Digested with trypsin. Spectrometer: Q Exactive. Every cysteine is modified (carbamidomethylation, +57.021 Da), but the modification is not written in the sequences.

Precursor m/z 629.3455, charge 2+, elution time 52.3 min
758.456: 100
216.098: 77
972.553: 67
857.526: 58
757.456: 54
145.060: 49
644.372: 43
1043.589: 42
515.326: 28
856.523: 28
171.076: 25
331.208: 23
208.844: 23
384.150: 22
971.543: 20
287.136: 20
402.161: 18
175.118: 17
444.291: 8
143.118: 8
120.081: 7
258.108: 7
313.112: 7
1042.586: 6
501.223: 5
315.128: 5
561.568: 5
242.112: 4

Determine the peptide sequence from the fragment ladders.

From precursor m/z 629.3455 and charge 2+, the neutral mass comes to 1256.676 Da.

y fragments, read from the C-terminus, starting with one water and one proton (19.018):
y1 175.118: +156.100 = R
y ion 331.208: +156.090 = a gap that could be R, or G + V
y ion 444.291: +113.083 = L/I
y ion 515.326: +71.035 = A
y ion 644.372: +129.046 = E
y ion 757.456: +113.084 = L/I
y ion 856.523: +99.067 = V
y ion 971.543: +115.020 = D
y ion 1042.586: +71.043 = A
Taking the last y ion from MH+ leaves 215.10 = a gap that could be N + T, or Q + S

b ladder (N-terminus first), start = proton (1.007):
b2 145.060: +144.053 = a gap that could be G + S
b3 216.098: +71.038 = A
b4 287.136: +71.038 = A
b5 402.161: +115.025 = D
b6 501.223: +99.062 = V

The steps fix [144.053 Da]AADVLEAL[156.090 Da]R, where a mass stands for residues that they leave open. L stands for leucine or isoleucine, which have the same mass.

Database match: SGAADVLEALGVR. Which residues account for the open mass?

144.053: SG, 144.053 by calculation
156.090: GV, 156.090 by calculation
The whole peptide comes to 1256.672 Da, against 1256.676 measured.

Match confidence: 0.99
Labelled peaks: y1 175.118, y3 331.208, y4 444.291, y5 515.326, y6 644.372, y7 757.456, y8 856.523, y9 971.543, y10 1042.586, b2 145.060, b3 216.098, b4 287.136, b5 402.161, b6 501.223, b5-H2O 384.150, int AAD 258.108, int GAAD 315.128